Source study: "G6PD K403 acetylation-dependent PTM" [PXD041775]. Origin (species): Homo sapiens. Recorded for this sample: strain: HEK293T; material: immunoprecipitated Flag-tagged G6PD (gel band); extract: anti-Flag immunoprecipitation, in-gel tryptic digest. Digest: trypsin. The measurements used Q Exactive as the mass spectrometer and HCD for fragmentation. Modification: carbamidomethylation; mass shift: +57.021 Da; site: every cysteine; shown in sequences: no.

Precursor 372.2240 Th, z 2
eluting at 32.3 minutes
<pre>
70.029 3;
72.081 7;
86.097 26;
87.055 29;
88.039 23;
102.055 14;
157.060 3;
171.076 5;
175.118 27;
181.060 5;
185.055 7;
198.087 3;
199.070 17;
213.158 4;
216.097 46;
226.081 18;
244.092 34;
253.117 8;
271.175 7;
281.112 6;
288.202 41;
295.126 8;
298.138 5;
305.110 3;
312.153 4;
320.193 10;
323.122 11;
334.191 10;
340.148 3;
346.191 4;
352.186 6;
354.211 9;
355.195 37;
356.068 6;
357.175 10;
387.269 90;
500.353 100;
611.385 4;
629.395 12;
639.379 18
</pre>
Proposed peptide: DAVAVIR, tentative
Precursor neutral mass: 742.433 Da
Fragment ions:
| m/z | ion |
|---|---|
| 72.081 | imm. V |
| 86.097 | imm. L/I |
| 88.039 | a1 |
| 175.118 | y1 |
| 271.175 | y2-NH3 |
| 288.202 | y2 |
| 357.175 | b4 |
| 387.269 | y3 |
| 611.385 | y6-NH3 |